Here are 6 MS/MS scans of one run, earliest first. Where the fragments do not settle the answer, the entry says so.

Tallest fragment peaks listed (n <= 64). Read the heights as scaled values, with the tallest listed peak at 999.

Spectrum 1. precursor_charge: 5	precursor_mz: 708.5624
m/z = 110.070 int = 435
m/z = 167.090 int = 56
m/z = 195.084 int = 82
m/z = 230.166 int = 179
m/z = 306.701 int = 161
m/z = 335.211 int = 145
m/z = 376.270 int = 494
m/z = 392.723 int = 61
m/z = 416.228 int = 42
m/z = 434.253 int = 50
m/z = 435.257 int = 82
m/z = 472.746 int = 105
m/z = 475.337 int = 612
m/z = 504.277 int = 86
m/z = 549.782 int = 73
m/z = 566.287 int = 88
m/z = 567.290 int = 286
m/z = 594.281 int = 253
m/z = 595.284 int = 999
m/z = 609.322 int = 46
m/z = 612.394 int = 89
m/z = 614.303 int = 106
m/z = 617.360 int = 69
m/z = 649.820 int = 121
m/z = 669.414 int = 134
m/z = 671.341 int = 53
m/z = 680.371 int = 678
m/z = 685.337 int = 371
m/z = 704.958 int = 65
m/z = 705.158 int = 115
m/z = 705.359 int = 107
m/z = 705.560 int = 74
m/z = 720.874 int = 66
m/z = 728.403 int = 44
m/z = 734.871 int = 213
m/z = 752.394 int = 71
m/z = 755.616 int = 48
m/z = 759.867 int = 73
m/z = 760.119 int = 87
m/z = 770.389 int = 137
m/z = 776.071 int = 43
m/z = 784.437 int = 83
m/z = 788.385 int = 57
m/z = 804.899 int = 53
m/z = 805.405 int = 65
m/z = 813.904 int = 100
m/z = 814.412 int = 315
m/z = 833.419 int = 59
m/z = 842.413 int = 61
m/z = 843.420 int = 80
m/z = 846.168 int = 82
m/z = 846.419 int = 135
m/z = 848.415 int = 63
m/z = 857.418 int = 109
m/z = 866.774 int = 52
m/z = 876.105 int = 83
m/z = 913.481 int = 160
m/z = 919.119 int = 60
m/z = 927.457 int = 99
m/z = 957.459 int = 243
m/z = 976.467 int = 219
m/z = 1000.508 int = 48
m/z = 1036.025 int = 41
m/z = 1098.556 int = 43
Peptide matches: {"(tmt)-GEATAERPGEAAVASSPSK(tmt)AN(deam)GQEN(deam)GHVK(tmt)": "90%"}
Modifications: a TMT 6/10/11-plex tag on the N-terminus, a TMT 6/10/11-plex tag on K19, deamidation on N21, deamidation on N25 and a TMT 6/10/11-plex tag on K29 | Formula: C140[13C]12H247N40[15N]3O53 | Bonds covered: 21 of 28 | Observed mass: 3537.776 Da | Residues whose order the peaks leave open: G1-E2, A3-E6, P8-G9, P17-K19
What each peak is:
m/z = 110.070 int = 435 annotation = imm(H)
m/z = 167.090 int = 56 annotation = internal GH-CO
m/z = 195.084 int = 82 annotation = internal GH
m/z = 230.166 int = 179 annotation = intact tag
m/z = 306.701 int = 161 annotation = y3 2+
m/z = 335.211 int = 145 annotation = y4 2+
m/z = 376.270 int = 494 annotation = y1
m/z = 392.723 int = 61 annotation = y5 2+
m/z = 416.228 int = 42 annotation = b2
m/z = 434.253 int = 50 annotation = unassigned
m/z = 435.257 int = 82 annotation = unassigned
m/z = 472.746 int = 105 annotation = b7 2+
m/z = 475.337 int = 612 annotation = y2
m/z = 504.277 int = 86 annotation = unassigned
m/z = 549.782 int = 73 annotation = b9 2+
m/z = 566.287 int = 88 annotation = unassigned
m/z = 567.290 int = 286 annotation = unassigned
m/z = 594.281 int = 253 annotation = unassigned
m/z = 595.284 int = 999 annotation = unassigned
m/z = 609.322 int = 46 annotation = y13 3+
m/z = 612.394 int = 89 annotation = y3
m/z = 614.303 int = 106 annotation = b10 2+
m/z = 617.360 int = 69 annotation = unassigned
m/z = 649.820 int = 121 annotation = b11 2+
m/z = 669.414 int = 134 annotation = y4
m/z = 671.341 int = 53 annotation = unassigned
m/z = 680.371 int = 678 annotation = unassigned
m/z = 685.337 int = 371 annotation = b12 2+
m/z = 704.958 int = 65 annotation = precursor-H2O 5+
m/z = 705.158 int = 115 annotation = precursor-NH3 5+
m/z = 705.359 int = 107 annotation = precursor-NH3 5+ isotope
m/z = 705.560 int = 74 annotation = precursor-NH3 5+ 2nd isotope
m/z = 720.874 int = 66 annotation = unassigned
m/z = 728.403 int = 44 annotation = internal PSK(tmt)AN(deam)
m/z = 734.871 int = 213 annotation = b13 2+
m/z = 752.394 int = 71 annotation = b19 3+
m/z = 755.616 int = 48 annotation = unassigned
m/z = 759.867 int = 73 annotation = unassigned
m/z = 760.119 int = 87 annotation = unassigned
m/z = 770.389 int = 137 annotation = b14 2+
m/z = 776.071 int = 43 annotation = b20 3+
m/z = 784.437 int = 83 annotation = y5
m/z = 788.385 int = 57 annotation = b6
m/z = 804.899 int = 53 annotation = b15-H2O 2+
m/z = 805.405 int = 65 annotation = b15-H2O 2+ isotope
m/z = 813.904 int = 100 annotation = b15 2+
m/z = 814.412 int = 315 annotation = b21 3+
m/z = 833.419 int = 59 annotation = b22 3+
m/z = 842.413 int = 61 annotation = unassigned
m/z = 843.420 int = 80 annotation = unassigned
m/z = 846.168 int = 82 annotation = unassigned
m/z = 846.419 int = 135 annotation = unassigned
m/z = 848.415 int = 63 annotation = b16-H2O 2+
m/z = 857.418 int = 109 annotation = b16 2+
m/z = 866.774 int = 52 annotation = unassigned
m/z = 876.105 int = 83 annotation = b23 3+
m/z = 913.481 int = 160 annotation = y6
m/z = 919.119 int = 60 annotation = b24 3+
m/z = 927.457 int = 99 annotation = b7-NH3
m/z = 957.459 int = 243 annotation = b25 3+
m/z = 976.467 int = 219 annotation = b26 3+
m/z = 1000.508 int = 48 annotation = y15 2+
m/z = 1036.025 int = 41 annotation = y16 2+
m/z = 1098.556 int = 43 annotation = b9

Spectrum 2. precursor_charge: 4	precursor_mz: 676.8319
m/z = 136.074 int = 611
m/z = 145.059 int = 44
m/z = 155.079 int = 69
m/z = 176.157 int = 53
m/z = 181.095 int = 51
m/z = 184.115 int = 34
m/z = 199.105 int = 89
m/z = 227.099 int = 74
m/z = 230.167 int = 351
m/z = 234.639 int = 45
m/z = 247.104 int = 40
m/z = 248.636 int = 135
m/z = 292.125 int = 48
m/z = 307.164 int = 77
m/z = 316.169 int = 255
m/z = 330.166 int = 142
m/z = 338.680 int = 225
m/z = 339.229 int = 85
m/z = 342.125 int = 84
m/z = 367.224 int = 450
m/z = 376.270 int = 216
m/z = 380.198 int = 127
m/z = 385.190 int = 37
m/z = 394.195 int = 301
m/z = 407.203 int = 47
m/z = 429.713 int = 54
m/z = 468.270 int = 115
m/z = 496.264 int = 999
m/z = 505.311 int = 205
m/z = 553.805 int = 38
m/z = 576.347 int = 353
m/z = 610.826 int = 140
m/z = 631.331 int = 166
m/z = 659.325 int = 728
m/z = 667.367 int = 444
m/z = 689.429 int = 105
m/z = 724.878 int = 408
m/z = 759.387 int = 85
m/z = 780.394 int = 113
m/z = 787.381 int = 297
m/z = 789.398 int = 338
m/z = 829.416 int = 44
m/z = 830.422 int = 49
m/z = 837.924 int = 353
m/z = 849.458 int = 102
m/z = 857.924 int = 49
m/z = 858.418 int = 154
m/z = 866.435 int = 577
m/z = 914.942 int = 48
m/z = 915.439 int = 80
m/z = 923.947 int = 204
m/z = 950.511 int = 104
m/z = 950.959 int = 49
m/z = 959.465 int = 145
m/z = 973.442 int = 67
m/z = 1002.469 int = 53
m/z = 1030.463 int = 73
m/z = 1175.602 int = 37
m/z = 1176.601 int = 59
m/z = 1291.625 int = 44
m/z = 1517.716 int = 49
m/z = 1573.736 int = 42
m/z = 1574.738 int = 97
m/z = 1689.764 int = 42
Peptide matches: {"(tmt)-HEYQAN(deam)GPEDLNRTC(cam)IAEK(tmt)": "99%"}
Modifications: a TMT 6/10/11-plex tag on the N-terminus, deamidation on N6, carbamidomethylation on C15 and a TMT 6/10/11-plex tag on K19 | Formula: C109[13C]8H184N30[15N]2O39S | Bonds covered: 18 of 18 | Observed mass: 2703.298 Da | Residues whose order the peaks leave open: none
What each peak is:
m/z = 136.074 int = 611 annotation = imm(Y)
m/z = 145.059 int = 44 annotation = unassigned
m/z = 155.079 int = 69 annotation = internal GP
m/z = 176.157 int = 53 annotation = unassigned
m/z = 181.095 int = 51 annotation = unassigned
m/z = 184.115 int = 34 annotation = b1 2+
m/z = 199.105 int = 89 annotation = internal PE-CO
m/z = 227.099 int = 74 annotation = internal PE
m/z = 230.167 int = 351 annotation = intact tag
m/z = 234.639 int = 45 annotation = unassigned
m/z = 247.104 int = 40 annotation = unassigned
m/z = 248.636 int = 135 annotation = b2 2+
m/z = 292.125 int = 48 annotation = internal YQ
m/z = 307.164 int = 77 annotation = unassigned
m/z = 316.169 int = 255 annotation = unassigned
m/z = 330.166 int = 142 annotation = b3 2+
m/z = 338.680 int = 225 annotation = unassigned
m/z = 339.229 int = 85 annotation = a1
m/z = 342.125 int = 84 annotation = internal PED
m/z = 367.224 int = 450 annotation = b1
m/z = 376.270 int = 216 annotation = y1
m/z = 380.198 int = 127 annotation = unassigned
m/z = 385.190 int = 37 annotation = b4-H2O 2+
m/z = 394.195 int = 301 annotation = b4 2+
m/z = 407.203 int = 47 annotation = unassigned
m/z = 429.713 int = 54 annotation = b5 2+
m/z = 468.270 int = 115 annotation = a2
m/z = 496.264 int = 999 annotation = b2
m/z = 505.311 int = 205 annotation = y2
m/z = 553.805 int = 38 annotation = y7 2+
m/z = 576.347 int = 353 annotation = y3
m/z = 610.826 int = 140 annotation = y8 2+
m/z = 631.331 int = 166 annotation = a3
m/z = 659.325 int = 728 annotation = b3
m/z = 667.367 int = 444 annotation = y9 2+
m/z = 689.429 int = 105 annotation = y4
m/z = 724.878 int = 408 annotation = y10 2+
m/z = 759.387 int = 85 annotation = a4
m/z = 780.394 int = 113 annotation = y11-H2O 2+
m/z = 787.381 int = 297 annotation = b4
m/z = 789.398 int = 338 annotation = y11 2+
m/z = 829.416 int = 44 annotation = y12-NH3 2+
m/z = 830.422 int = 49 annotation = a5
m/z = 837.924 int = 353 annotation = y12 2+
m/z = 849.458 int = 102 annotation = y5
m/z = 857.924 int = 49 annotation = y13-NH3 2+
m/z = 858.418 int = 154 annotation = b5
m/z = 866.435 int = 577 annotation = y13 2+
m/z = 914.942 int = 48 annotation = y14-H2O 2+
m/z = 915.439 int = 80 annotation = y14-NH3 2+
m/z = 923.947 int = 204 annotation = y14 2+
m/z = 950.511 int = 104 annotation = y6
m/z = 950.959 int = 49 annotation = y15-NH3 2+
m/z = 959.465 int = 145 annotation = y15 2+
m/z = 973.442 int = 67 annotation = b6
m/z = 1002.469 int = 53 annotation = a7
m/z = 1030.463 int = 73 annotation = b7
m/z = 1175.602 int = 37 annotation = unassigned
m/z = 1176.601 int = 59 annotation = unassigned
m/z = 1291.625 int = 44 annotation = unassigned
m/z = 1517.716 int = 49 annotation = unassigned
m/z = 1573.736 int = 42 annotation = unassigned
m/z = 1574.738 int = 97 annotation = unassigned
m/z = 1689.764 int = 42 annotation = unassigned

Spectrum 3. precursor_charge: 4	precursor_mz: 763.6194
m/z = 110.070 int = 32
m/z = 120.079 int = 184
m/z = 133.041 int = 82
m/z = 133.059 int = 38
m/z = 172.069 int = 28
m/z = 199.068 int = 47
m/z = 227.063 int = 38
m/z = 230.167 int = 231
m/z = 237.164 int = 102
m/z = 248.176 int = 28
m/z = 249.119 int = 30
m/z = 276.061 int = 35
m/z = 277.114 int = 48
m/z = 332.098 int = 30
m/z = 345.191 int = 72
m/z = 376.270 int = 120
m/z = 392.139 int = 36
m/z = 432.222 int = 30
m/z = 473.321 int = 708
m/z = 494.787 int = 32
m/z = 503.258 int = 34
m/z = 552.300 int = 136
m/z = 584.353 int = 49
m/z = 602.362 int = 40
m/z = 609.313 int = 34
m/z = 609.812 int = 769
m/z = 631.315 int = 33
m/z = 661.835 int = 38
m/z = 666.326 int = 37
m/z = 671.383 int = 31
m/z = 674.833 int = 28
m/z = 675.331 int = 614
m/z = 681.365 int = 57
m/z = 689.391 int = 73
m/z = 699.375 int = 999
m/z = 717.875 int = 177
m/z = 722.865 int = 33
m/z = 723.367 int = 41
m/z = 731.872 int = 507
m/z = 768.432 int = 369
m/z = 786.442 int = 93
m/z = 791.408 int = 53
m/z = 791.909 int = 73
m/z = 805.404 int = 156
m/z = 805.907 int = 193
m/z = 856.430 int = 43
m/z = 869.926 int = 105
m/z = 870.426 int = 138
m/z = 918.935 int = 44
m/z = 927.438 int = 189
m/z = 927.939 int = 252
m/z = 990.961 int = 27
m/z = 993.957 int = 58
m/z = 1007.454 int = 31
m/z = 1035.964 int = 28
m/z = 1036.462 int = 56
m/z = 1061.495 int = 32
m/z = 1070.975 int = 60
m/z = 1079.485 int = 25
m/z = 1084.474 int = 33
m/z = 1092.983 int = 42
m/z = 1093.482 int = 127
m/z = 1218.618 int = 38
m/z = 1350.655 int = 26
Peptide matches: no reliable match
Observed mass: 3050.448 Da

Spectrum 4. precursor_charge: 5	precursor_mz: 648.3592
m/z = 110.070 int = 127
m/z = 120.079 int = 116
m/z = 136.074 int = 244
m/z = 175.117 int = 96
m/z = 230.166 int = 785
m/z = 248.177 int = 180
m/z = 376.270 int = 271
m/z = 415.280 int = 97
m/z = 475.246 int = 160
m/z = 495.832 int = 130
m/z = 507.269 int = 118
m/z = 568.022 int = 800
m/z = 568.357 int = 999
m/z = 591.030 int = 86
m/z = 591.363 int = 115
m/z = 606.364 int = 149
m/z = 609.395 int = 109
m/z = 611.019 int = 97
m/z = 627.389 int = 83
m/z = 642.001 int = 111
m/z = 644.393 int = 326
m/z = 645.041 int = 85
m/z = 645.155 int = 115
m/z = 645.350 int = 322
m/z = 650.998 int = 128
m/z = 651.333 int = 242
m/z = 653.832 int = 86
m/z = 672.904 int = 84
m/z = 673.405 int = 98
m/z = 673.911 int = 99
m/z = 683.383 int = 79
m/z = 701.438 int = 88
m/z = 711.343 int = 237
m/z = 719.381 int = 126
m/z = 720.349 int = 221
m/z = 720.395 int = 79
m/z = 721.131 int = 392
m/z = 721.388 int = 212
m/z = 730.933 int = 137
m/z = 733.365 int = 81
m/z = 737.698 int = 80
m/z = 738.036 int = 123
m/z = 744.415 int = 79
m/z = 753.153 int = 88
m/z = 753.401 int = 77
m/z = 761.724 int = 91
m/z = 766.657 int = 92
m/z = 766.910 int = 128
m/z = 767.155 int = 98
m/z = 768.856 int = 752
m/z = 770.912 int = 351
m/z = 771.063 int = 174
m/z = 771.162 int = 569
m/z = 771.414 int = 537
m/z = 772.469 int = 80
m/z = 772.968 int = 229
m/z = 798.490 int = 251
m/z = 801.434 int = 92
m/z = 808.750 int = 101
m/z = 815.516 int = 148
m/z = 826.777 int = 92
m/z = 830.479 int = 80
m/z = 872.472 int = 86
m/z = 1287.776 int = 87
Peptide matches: {"(tmt)-MNLGVGAYRDDN(deam)GK(tmt)PYVLPSVRK(tmt)": "95%"}
Modifications: a TMT 6/10/11-plex tag on the N-terminus, deamidation on N12, a TMT 6/10/11-plex tag on K14 and a TMT 6/10/11-plex tag on K23 | Formula: C136[13C]12H240N35[15N]3O40S | Bonds covered: 12 of 22 | Observed mass: 3236.760 Da | Residues whose order the peaks leave open: M1-N2, L3-G4, Y8-D10, G13-K14, P15-Y16, V17-L18, P19-R22
What each peak is:
m/z = 110.070 int = 127 annotation = unassigned
m/z = 120.079 int = 116 annotation = unassigned
m/z = 136.074 int = 244 annotation = imm(Y)
m/z = 175.117 int = 96 annotation = unassigned
m/z = 230.166 int = 785 annotation = intact tag
m/z = 248.177 int = 180 annotation = unassigned
m/z = 376.270 int = 271 annotation = y1
m/z = 415.280 int = 97 annotation = unassigned
m/z = 475.246 int = 160 annotation = b2
m/z = 495.832 int = 130 annotation = unassigned
m/z = 507.269 int = 118 annotation = unassigned
m/z = 568.022 int = 800 annotation = y11 3+
m/z = 568.357 int = 999 annotation = y11 3+ isotope
m/z = 591.030 int = 86 annotation = unassigned
m/z = 591.363 int = 115 annotation = unassigned
m/z = 606.364 int = 149 annotation = y12 3+
m/z = 609.395 int = 109 annotation = unassigned
m/z = 611.019 int = 97 annotation = unassigned
m/z = 627.389 int = 83 annotation = unassigned
m/z = 642.001 int = 111 annotation = unassigned
m/z = 644.393 int = 326 annotation = y9 2+
m/z = 645.041 int = 85 annotation = unassigned
m/z = 645.155 int = 115 annotation = unassigned
m/z = 645.350 int = 322 annotation = b4
m/z = 650.998 int = 128 annotation = b14 3+
m/z = 651.333 int = 242 annotation = b14 3+ isotope
m/z = 653.832 int = 86 annotation = b10 2+
m/z = 672.904 int = 84 annotation = unassigned
m/z = 673.405 int = 98 annotation = unassigned
m/z = 673.911 int = 99 annotation = unassigned
m/z = 683.383 int = 79 annotation = unassigned
m/z = 701.438 int = 88 annotation = y4-NH3
m/z = 711.343 int = 237 annotation = b11 2+
m/z = 719.381 int = 126 annotation = unassigned
m/z = 720.349 int = 221 annotation = unassigned
m/z = 720.395 int = 79 annotation = unassigned
m/z = 721.131 int = 392 annotation = unassigned
m/z = 721.388 int = 212 annotation = unassigned
m/z = 730.933 int = 137 annotation = unassigned
m/z = 733.365 int = 81 annotation = unassigned
m/z = 737.698 int = 80 annotation = b16 3+
m/z = 738.036 int = 123 annotation = b16 3+ isotope
m/z = 744.415 int = 79 annotation = b5
m/z = 753.153 int = 88 annotation = unassigned
m/z = 753.401 int = 77 annotation = unassigned
m/z = 761.724 int = 91 annotation = unassigned
m/z = 766.657 int = 92 annotation = unassigned
m/z = 766.910 int = 128 annotation = unassigned
m/z = 767.155 int = 98 annotation = unassigned
m/z = 768.856 int = 752 annotation = b12 2+
m/z = 770.912 int = 351 annotation = unassigned
m/z = 771.063 int = 174 annotation = unassigned
m/z = 771.162 int = 569 annotation = unassigned
m/z = 771.414 int = 537 annotation = unassigned
m/z = 772.469 int = 80 annotation = unassigned
m/z = 772.968 int = 229 annotation = unassigned
m/z = 798.490 int = 251 annotation = y5-NH3
m/z = 801.434 int = 92 annotation = b6
m/z = 808.750 int = 101 annotation = unassigned
m/z = 815.516 int = 148 annotation = y5
m/z = 826.777 int = 92 annotation = unassigned
m/z = 830.479 int = 80 annotation = unassigned
m/z = 872.472 int = 86 annotation = b7
m/z = 1287.776 int = 87 annotation = y9

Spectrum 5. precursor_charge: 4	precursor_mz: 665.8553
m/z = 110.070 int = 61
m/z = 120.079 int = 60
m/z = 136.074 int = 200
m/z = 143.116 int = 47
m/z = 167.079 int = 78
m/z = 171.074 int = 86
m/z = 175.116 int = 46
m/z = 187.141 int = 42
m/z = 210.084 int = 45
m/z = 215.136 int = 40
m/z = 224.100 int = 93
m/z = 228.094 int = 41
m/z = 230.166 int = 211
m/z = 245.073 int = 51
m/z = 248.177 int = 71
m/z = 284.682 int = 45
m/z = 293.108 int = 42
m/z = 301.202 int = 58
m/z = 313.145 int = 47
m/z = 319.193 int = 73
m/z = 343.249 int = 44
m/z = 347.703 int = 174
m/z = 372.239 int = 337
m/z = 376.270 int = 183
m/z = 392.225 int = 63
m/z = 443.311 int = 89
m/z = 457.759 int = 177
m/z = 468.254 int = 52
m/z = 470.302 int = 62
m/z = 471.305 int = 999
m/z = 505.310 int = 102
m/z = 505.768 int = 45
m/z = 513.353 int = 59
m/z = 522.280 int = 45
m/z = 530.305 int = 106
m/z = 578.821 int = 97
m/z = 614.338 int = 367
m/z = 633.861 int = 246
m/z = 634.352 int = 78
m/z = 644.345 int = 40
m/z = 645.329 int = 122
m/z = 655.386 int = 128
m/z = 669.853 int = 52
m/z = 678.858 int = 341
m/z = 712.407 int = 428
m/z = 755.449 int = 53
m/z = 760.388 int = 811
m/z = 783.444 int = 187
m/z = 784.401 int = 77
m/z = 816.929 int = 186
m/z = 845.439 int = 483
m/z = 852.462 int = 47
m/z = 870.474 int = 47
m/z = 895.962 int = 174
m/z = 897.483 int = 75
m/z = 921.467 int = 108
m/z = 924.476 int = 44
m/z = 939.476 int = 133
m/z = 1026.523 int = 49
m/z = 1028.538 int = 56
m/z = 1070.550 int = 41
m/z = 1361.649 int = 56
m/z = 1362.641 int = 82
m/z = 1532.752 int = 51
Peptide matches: {"(tmt)-AAVPSGASTGIYEALELRDGD(-h2o)K(tmt)": "70%", "(tmt)-AAVPSGASTGIYEALELRD(-h2o)GDK(tmt)": "15%"}
The site of the modification is ambiguous.
Observed mass: 2659.392 Da
What each peak is for the leading candidate:
m/z = 110.070 int = 61 annotation = unassigned
m/z = 120.079 int = 60 annotation = unassigned
m/z = 136.074 int = 200 annotation = imm(Y)
m/z = 143.116 int = 47 annotation = unassigned
m/z = 167.079 int = 78 annotation = unassigned
m/z = 171.074 int = 86 annotation = unassigned
m/z = 175.116 int = 46 annotation = unassigned
m/z = 187.141 int = 42 annotation = unassigned
m/z = 210.084 int = 45 annotation = unassigned
m/z = 215.136 int = 40 annotation = unassigned
m/z = 224.100 int = 93 annotation = unassigned
m/z = 228.094 int = 41 annotation = unassigned
m/z = 230.166 int = 211 annotation = intact tag
m/z = 245.073 int = 51 annotation = unassigned
m/z = 248.177 int = 71 annotation = unassigned
m/z = 284.682 int = 45 annotation = unassigned
m/z = 293.108 int = 42 annotation = internal YE
m/z = 301.202 int = 58 annotation = b1
m/z = 313.145 int = 47 annotation = internal PSGA
m/z = 319.193 int = 73 annotation = unassigned
m/z = 343.249 int = 44 annotation = unassigned
m/z = 347.703 int = 174 annotation = unassigned
m/z = 372.239 int = 337 annotation = b2
m/z = 376.270 int = 183 annotation = y1
m/z = 392.225 int = 63 annotation = unassigned
m/z = 443.311 int = 89 annotation = a3
m/z = 457.759 int = 177 annotation = y6 2+
m/z = 468.254 int = 52 annotation = unassigned
m/z = 470.302 int = 62 annotation = unassigned
m/z = 471.305 int = 999 annotation = b3
m/z = 505.310 int = 102 annotation = unassigned
m/z = 505.768 int = 45 annotation = unassigned
m/z = 513.353 int = 59 annotation = unassigned
m/z = 522.280 int = 45 annotation = y7 2+
m/z = 530.305 int = 106 annotation = y3
m/z = 578.821 int = 97 annotation = y8 2+
m/z = 614.338 int = 367 annotation = y9 2+
m/z = 633.861 int = 246 annotation = unassigned
m/z = 634.352 int = 78 annotation = unassigned
m/z = 644.345 int = 40 annotation = unassigned
m/z = 645.329 int = 122 annotation = y4
m/z = 655.386 int = 128 annotation = b5
m/z = 669.853 int = 52 annotation = y10-H2O 2+
m/z = 678.858 int = 341 annotation = y10 2+
m/z = 712.407 int = 428 annotation = b6
m/z = 755.449 int = 53 annotation = a7
m/z = 760.388 int = 811 annotation = y11 2+
m/z = 783.444 int = 187 annotation = b7
m/z = 784.401 int = 77 annotation = y5-NH3
m/z = 816.929 int = 186 annotation = y12 2+
m/z = 845.439 int = 483 annotation = y13 2+
m/z = 852.462 int = 47 annotation = b8-H2O
m/z = 870.474 int = 47 annotation = b8
m/z = 895.962 int = 174 annotation = y14 2+
m/z = 897.483 int = 75 annotation = y6-NH3
m/z = 921.467 int = 108 annotation = unassigned
m/z = 924.476 int = 44 annotation = unassigned
m/z = 939.476 int = 133 annotation = y15 2+
m/z = 1026.523 int = 49 annotation = y7-NH3
m/z = 1028.538 int = 56 annotation = b10
m/z = 1070.550 int = 41 annotation = unassigned
m/z = 1361.649 int = 56 annotation = unassigned
m/z = 1362.641 int = 82 annotation = unassigned
m/z = 1532.752 int = 51 annotation = unassigned

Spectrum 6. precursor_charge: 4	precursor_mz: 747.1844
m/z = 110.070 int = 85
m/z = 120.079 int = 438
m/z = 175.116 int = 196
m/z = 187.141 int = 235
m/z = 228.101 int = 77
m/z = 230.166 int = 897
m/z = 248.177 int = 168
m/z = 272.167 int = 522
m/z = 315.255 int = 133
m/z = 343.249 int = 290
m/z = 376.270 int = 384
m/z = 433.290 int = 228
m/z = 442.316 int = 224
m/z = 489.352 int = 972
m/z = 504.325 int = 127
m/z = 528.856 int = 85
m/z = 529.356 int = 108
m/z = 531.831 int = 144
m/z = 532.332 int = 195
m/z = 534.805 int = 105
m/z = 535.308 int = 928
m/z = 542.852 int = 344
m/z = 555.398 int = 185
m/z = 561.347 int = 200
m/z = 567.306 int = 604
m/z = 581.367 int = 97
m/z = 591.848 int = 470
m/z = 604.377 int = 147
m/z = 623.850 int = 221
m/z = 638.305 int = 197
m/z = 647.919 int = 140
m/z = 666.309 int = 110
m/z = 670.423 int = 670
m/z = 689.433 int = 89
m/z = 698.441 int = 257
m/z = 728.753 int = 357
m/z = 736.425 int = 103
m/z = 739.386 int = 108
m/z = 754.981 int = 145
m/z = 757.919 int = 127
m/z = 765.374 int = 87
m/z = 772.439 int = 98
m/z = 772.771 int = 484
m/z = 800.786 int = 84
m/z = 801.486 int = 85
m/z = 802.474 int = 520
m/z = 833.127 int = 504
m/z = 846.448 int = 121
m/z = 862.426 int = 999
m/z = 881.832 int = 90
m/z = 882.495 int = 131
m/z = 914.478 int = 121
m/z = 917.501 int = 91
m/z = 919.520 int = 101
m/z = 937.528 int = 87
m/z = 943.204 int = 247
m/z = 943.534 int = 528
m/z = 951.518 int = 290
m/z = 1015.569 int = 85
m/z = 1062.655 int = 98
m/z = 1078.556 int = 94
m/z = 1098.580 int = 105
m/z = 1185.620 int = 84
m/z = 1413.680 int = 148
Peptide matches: {"(tmt)-LVIN(deam)GK(tmt)PITIFQERDPTN(deam)IK(tmt)": "99%"}
Modifications: a TMT 6/10/11-plex tag on the N-terminus, deamidation on N4, a TMT 6/10/11-plex tag on K6, deamidation on N18 and a TMT 6/10/11-plex tag on K20 | Formula: C128[13C]12H232N29[15N]3O38 | Bonds covered: 13 of 19 | Observed mass: 2984.708 Da | Residues whose order the peaks leave open: G5-K6, P7-I8, F11-R14, P16-T17
What each peak is:
m/z = 110.070 int = 85 annotation = unassigned
m/z = 120.079 int = 438 annotation = imm(F)
m/z = 175.116 int = 196 annotation = unassigned
m/z = 187.141 int = 235 annotation = unassigned
m/z = 228.101 int = 77 annotation = unassigned
m/z = 230.166 int = 897 annotation = intact tag
m/z = 248.177 int = 168 annotation = unassigned
m/z = 272.167 int = 522 annotation = unassigned
m/z = 315.255 int = 133 annotation = a1
m/z = 343.249 int = 290 annotation = b1
m/z = 376.270 int = 384 annotation = y1
m/z = 433.290 int = 228 annotation = unassigned
m/z = 442.316 int = 224 annotation = b2
m/z = 489.352 int = 972 annotation = y2
m/z = 504.325 int = 127 annotation = unassigned
m/z = 528.856 int = 85 annotation = unassigned
m/z = 529.356 int = 108 annotation = unassigned
m/z = 531.831 int = 144 annotation = unassigned
m/z = 532.332 int = 195 annotation = unassigned
m/z = 534.805 int = 105 annotation = unassigned
m/z = 535.308 int = 928 annotation = unassigned
m/z = 542.852 int = 344 annotation = b6 2+
m/z = 555.398 int = 185 annotation = b3
m/z = 561.347 int = 200 annotation = unassigned
m/z = 567.306 int = 604 annotation = unassigned
m/z = 581.367 int = 97 annotation = unassigned
m/z = 591.848 int = 470 annotation = unassigned
m/z = 604.377 int = 147 annotation = y3
m/z = 623.850 int = 221 annotation = unassigned
m/z = 638.305 int = 197 annotation = unassigned
m/z = 647.919 int = 140 annotation = b8 2+
m/z = 666.309 int = 110 annotation = unassigned
m/z = 670.423 int = 670 annotation = b4
m/z = 689.433 int = 89 annotation = b9-H2O 2+
m/z = 698.441 int = 257 annotation = b9 2+
m/z = 728.753 int = 357 annotation = b15 3+
m/z = 736.425 int = 103 annotation = unassigned
m/z = 739.386 int = 108 annotation = y10 2+
m/z = 754.981 int = 145 annotation = b10 2+
m/z = 757.919 int = 127 annotation = unassigned
m/z = 765.374 int = 87 annotation = unassigned
m/z = 772.439 int = 98 annotation = unassigned
m/z = 772.771 int = 484 annotation = y16 3+
m/z = 800.786 int = 84 annotation = unassigned
m/z = 801.486 int = 85 annotation = unassigned
m/z = 802.474 int = 520 annotation = y5
m/z = 833.127 int = 504 annotation = b18 3+
m/z = 846.448 int = 121 annotation = y12 2+
m/z = 862.426 int = 999 annotation = unassigned
m/z = 881.832 int = 90 annotation = y19 3+
m/z = 882.495 int = 131 annotation = unassigned
m/z = 914.478 int = 121 annotation = unassigned
m/z = 917.501 int = 91 annotation = y6
m/z = 919.520 int = 101 annotation = unassigned
m/z = 937.528 int = 87 annotation = unassigned
m/z = 943.204 int = 247 annotation = unassigned
m/z = 943.534 int = 528 annotation = unassigned
m/z = 951.518 int = 290 annotation = y14 2+
m/z = 1015.569 int = 85 annotation = unassigned
m/z = 1062.655 int = 98 annotation = unassigned
m/z = 1078.556 int = 94 annotation = unassigned
m/z = 1098.580 int = 105 annotation = unassigned
m/z = 1185.620 int = 84 annotation = y8-NH3
m/z = 1413.680 int = 148 annotation = unassigned

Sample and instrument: Taxonomy: Mus musculus. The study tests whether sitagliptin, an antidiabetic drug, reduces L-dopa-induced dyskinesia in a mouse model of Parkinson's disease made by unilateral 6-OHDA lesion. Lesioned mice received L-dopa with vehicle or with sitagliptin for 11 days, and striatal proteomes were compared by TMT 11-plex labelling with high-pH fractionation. Recorded for this sample: run type: fraction series; material: striatum; mixed conditions: vehicle + L-dopa and sitagliptin + L-dopa; fraction: fraction 01. Proteolysis: trypsin. Precursors were fragmented using HCD; instrument: Orbitrap Exploris 240.